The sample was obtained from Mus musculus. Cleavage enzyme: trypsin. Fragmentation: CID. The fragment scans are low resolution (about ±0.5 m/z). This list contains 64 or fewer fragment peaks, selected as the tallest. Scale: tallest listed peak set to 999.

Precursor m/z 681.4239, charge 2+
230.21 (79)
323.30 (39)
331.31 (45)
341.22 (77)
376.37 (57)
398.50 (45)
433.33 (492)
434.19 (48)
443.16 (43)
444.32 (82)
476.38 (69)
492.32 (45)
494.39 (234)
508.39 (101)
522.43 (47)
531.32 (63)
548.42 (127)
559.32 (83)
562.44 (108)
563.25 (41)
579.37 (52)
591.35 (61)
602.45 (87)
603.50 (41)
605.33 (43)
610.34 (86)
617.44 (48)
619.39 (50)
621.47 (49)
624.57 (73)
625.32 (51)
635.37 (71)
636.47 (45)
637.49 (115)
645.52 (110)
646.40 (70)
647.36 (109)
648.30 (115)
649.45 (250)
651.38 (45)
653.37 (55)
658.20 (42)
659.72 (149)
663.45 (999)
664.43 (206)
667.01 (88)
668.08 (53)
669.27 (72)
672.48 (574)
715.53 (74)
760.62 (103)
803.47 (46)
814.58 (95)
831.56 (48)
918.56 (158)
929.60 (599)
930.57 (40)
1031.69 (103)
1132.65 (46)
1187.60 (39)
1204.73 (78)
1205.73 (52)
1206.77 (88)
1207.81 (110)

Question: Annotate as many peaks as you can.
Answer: 376.37 y1 +K(tmt) | 433.33 y2 +G | 548.42 y3 +D | 647.36 y4 +V | 760.62 y5 +L | 831.56 y6 +A | 918.56 y7 +S | 1031.69 y8 +L | 331.31 b1 +(tmt)-T | 444.32 b2 +L | 602.45 b4 +SA | 715.53 b5 +L | 814.58 b6 +V | 929.60 b7 +D | 672.48 p-H2O++ | 434.19 y2 isotope | 603.50 b4 isotope | 930.57 b7 isotope

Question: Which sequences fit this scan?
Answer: (tmt)-TLSALVDGK(tmt) (99%)

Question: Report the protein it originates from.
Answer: Non-selective voltage-gated ion channel VDAC2 (Vdac2, Q60930), residues 270 to 278.

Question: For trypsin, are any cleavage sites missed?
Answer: No, none.